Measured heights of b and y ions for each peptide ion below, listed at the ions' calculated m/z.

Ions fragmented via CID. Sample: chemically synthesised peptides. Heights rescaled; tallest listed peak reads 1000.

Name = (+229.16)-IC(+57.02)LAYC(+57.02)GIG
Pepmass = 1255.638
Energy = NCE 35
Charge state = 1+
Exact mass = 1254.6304
|m/e|Height|annotation|
|-----|-----|-----|
|503.285|120|b2|
|616.369|210|b3|
|687.406|440|b4|
|850.469|430|b5|
|913.391|20|y8|
|1010.500|410|b6|
|1067.521|450|b7|
|1180.606|1000|b8|

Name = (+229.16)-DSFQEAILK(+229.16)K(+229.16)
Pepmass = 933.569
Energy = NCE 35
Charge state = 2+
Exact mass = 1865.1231
|m/e|Height|annotation|
|-----|-----|-----|
|345.197|80|b1|
|376.276|140|y1|
|432.229|50|b2|
|515.873|60|y5++|
|579.298|80|b3|
|580.394|20|y6++|
|644.424|30|y7++|
|707.356|140|b4|
|717.958|30|y8++|
|733.534|320|y2|
|745.935|220|b9++|
|761.474|1000|y9++|
|836.399|310|b5|
|846.618|440|y3|
|907.436|290|b6|
|959.702|160|y4|
|1020.520|280|b7|
|1030.739|310|y5|
|1133.604|160|b8|
|1159.781|140|y6|
|1287.840|80|y7|
|1434.908|50|y8|
|1490.862|120|b9|
|1521.940|110|y9|

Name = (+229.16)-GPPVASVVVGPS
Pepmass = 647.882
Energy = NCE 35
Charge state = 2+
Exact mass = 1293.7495
|m/e|Height|annotation|
|-----|-----|-----|
|203.103|316|y2|
|260.124|316|y3|
|359.193|439|y4|
|458.261|184|y5|
|481.297|20|b3|
|557.329|20|y6|
|580.366|82|b4|
|715.398|31|y8|
|738.435|41|b6|
|837.503|286|b7|
|936.572|1000|b8|
|1035.640|980|b9|
|1092.661|990|b10|

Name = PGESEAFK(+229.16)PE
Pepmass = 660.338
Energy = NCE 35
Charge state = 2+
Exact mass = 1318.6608
|m/e|Height|annotation|
|-----|-----|-----|
|245.113|90|y2|
|284.124|70|b3|
|371.156|30|b4|
|475.263|10|y6++|
|500.199|80|b5|
|538.285|1000|b8++|
|571.236|90|b6|
|583.301|20|y8++|
|586.811|50|b9++|
|602.371|160|y3|
|611.811|30|y9++|
|718.304|80|b7|
|749.440|110|y4|
|820.477|120|y5|
|949.519|20|y6|
|1036.551|20|y7|
|1075.562|190|b8|

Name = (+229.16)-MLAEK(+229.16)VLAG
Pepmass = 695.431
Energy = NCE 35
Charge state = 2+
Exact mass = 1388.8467
|m/e|Height|annotation|
|-----|-----|-----|
|359.229|10|y4|
|361.211|80|b1|
|458.787|10|y7++|
|474.295|90|b2|
|515.329|40|y8++|
|516.320|290|b5++|
|545.332|70|b3|
|565.854|520|b6++|
|622.396|1000|b7++|
|657.915|870|b8++|
|674.374|490|b4|
|716.487|90|y5|
|845.529|70|y6|
|916.567|120|y7|
|1029.651|120|y8|
|1031.632|30|b5|

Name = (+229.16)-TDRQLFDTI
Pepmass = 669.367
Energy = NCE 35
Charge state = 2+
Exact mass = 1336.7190
|m/e|Height|annotation|
|-----|-----|-----|
|365.706|10|b4++|
|422.248|20|b5++|
|446.245|80|b2|
|446.748|20|y7++|
|495.782|50|b6++|
|504.261|40|y8++|
|553.296|1000|b7++|
|602.346|10|b3|
|603.819|130|b8++|
|843.489|10|b5|
|892.489|70|y7|
|990.557|20|b6|
|1105.584|10|b7|

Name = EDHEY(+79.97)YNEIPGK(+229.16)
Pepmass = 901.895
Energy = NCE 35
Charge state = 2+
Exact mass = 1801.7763
|m/e|Height|annotation|
|-----|-----|-----|
|376.276|90|y1|
|433.297|30|y2|
|530.350|1000|y3|
|643.434|130|y4|
|714.261|10|b11++|
|754.208|20|b5|
|772.477|50|y5|
|779.861|110|y10++|
|837.374|140|y11++|
|886.520|60|y6|
|917.271|10|b6|
|1049.583|50|y7|
|1160.357|30|b8|
|1273.441|210|b9|
|1292.613|20|y8|
|1421.655|10|y9|
|1427.515|10|b11|

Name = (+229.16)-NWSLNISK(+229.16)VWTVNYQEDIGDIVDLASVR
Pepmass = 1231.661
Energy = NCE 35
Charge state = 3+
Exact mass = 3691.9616
|m/e|Height|annotation|
|-----|-----|-----|
|361.219|36|y3|
|530.292|107|b2|
|545.341|393|y5|
|617.324|179|b3|
|660.367|143|y6|
|701.365|107|y13++|
|730.409|36|b4|
|750.951|464|b9++|
|759.436|71|y7|
|844.451|500|b5|
|872.520|428|y8|
|894.514|500|b11++|
|903.947|71|y16++|
|944.048|357|b12++|
|953.481|36|y17++|
|957.536|214|b6|
|987.547|143|y9|
|1001.070|643|b13++|
|1004.005|143|y18++|
|1044.568|786|y10|
|1082.601|536|b14++|
|1097.045|107|y19++|
|1146.579|607|y20++|
|1157.652|750|y11|
|1211.152|1000|b16++|
|1268.665|428|b17++|
|1272.679|322|y12|
|1325.208|143|y21++|
|1353.718|143|b19++|
|1401.825|357|b8|
|1411.232|679|b20++|
|1425.266|71|y23++|
|1467.774|322|b21++|
|1482.287|250|y24++|
|1500.894|214|b9|
|1517.308|357|b22++|
|1529.781|143|y14|
|1538.829|143|y25++|
|1574.821|786|b23++|
|1582.345|250|y26++|
|1631.363|250|b24++|
|1686.973|36|b10|
|1692.844|179|y15|
|1710.398|71|b26++|
|1759.932|107|b27++|
|1806.887|250|y16|
|1887.089|71|b12|
|1905.955|143|y17|

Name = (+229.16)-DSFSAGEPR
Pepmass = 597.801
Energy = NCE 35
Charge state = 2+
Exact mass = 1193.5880
|m/e|Height|annotation|
|-----|-----|-----|
|175.119|40|y1|
|272.172|590|y2|
|345.197|80|b1|
|432.229|20|b2|
|529.273|10|y5|
|579.298|40|b3|
|616.305|20|y6|
|666.330|30|b4|
|737.367|40|b5|
|763.373|20|y7|
|794.388|80|b6|
|850.405|90|y8|
|923.431|1000|b7|
|1020.484|20|b8|

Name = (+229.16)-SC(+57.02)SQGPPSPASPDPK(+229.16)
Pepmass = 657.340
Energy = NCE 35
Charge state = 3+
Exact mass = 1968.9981
|m/e|Height|annotation|
|-----|-----|-----|
|237.168|20|y2++|
|294.681|20|y3++|
|343.208|290|y4++|
|376.276|100|y1|
|386.724|170|y5++|
|422.242|10|y6++|
|470.769|850|y7++|
|473.328|550|y2|
|477.233|50|b2|
|514.285|20|y8++|
|562.811|50|y9++|
|564.265|100|b3|
|588.355|170|y3|
|611.337|400|y10++|
|639.848|290|y11++|
|685.408|1000|y4|
|692.323|320|b4|
|703.878|80|y12++|
|747.393|50|y13++|
|749.345|490|b5|
|772.440|220|y5|
|827.409|20|y14++|
|843.477|80|y6|
|846.398|50|b6|
|940.530|280|y7|
|1027.562|20|y8|
|1030.483|610|b8|
|1124.615|30|y9|
|1198.572|70|b10|
|1285.604|110|b11|

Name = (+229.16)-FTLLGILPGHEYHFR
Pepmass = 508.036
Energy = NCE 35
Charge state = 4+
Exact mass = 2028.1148
|m/e|Height|annotation|
|-----|-----|-----|
|311.658|11|y4++|
|348.167|151|y8+++|
|385.861|172|y9+++|
|423.556|54|y10+++|
|442.563|344|y11+++|
|444.709|32|y6++|
|473.220|21|y7++|
|478.286|65|b2|
|480.258|452|y12+++|
|521.746|1000|y8++|
|569.986|11|b13+++|
|578.288|419|y9++|
|591.370|602|b3|
|622.310|21|y4|
|634.830|129|y10++|
|663.341|796|y11++|
|704.454|183|b4|
|719.883|215|y12++|
|751.352|11|y5|
|761.476|333|b5|
|874.560|226|b6|
|987.644|21|b7|

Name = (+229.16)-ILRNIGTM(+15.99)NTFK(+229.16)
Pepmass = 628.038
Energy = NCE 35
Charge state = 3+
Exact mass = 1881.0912
|m/e|Height|annotation|
|-----|-----|-----|
|376.276|500|y1|
|523.344|1000|y2|
|738.435|500|y4|
|770.429|500|y11++|

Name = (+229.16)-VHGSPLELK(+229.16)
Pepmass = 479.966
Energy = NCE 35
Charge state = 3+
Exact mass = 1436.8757
|m/e|Height|annotation|
|-----|-----|-----|
|233.652|20|b2++|
|245.184|20|y2++|
|262.163|20|b3++|
|305.679|130|b4++|
|329.239|50|b1|
|354.206|140|b5++|
|366.247|10|y4++|
|376.276|650|y1|
|410.748|610|b6++|
|414.773|1000|y5++|
|458.289|150|y6++|
|466.298|490|b2|
|475.269|30|b7++|
|489.360|560|y2|
|523.319|120|b3|
|531.811|310|b8++|
|555.329|50|y8++|
|610.351|720|b4|
|618.402|510|y3|
|731.486|60|y4|
|820.488|30|b6|
|828.539|40|y5|